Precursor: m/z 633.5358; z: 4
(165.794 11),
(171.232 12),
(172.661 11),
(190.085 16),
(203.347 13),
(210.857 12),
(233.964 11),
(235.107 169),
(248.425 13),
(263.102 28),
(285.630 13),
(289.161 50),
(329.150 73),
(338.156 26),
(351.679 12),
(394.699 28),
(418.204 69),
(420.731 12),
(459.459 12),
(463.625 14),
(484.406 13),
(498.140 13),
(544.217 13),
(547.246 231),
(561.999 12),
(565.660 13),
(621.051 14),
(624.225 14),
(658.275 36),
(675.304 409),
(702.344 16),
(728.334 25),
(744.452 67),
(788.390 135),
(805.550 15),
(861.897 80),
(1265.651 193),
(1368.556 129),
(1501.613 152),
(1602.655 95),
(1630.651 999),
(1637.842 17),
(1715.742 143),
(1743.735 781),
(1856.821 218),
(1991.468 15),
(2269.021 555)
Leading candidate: DFSALESQLQDTQELLQEENR, carrying a calcium ion in place of two protons (+37.947 Da) at an undetermined site
Estimated probability: 40%
Neutral mass: 2530.114 Da
Ion assignments:
m/z 289.161: y2
m/z 418.204: y3
m/z 547.246: y4
m/z 675.304: y5
m/z 338.156: y5^2
m/z 788.390: y6
m/z 394.699: y6^2
m/z 2269.021: y19
m/z 263.102: b2
m/z 1501.613: b13
m/z 1630.651: b14
m/z 1743.735: b15
m/z 1856.821: b16
m/z 658.275: y5-NH3
m/z 329.150: y5-H2O^2
m/z 235.107: a2
m/z 1602.655: a14
m/z 1715.742: a15

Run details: The sample is from Mus musculus. The protein sample was treated with trypsin for digestion. Recorded on Orbitrap Fusion Lumos. Multiply charged fragments may be listed at their singly charged m/z, since the data were charge-deconvoluted.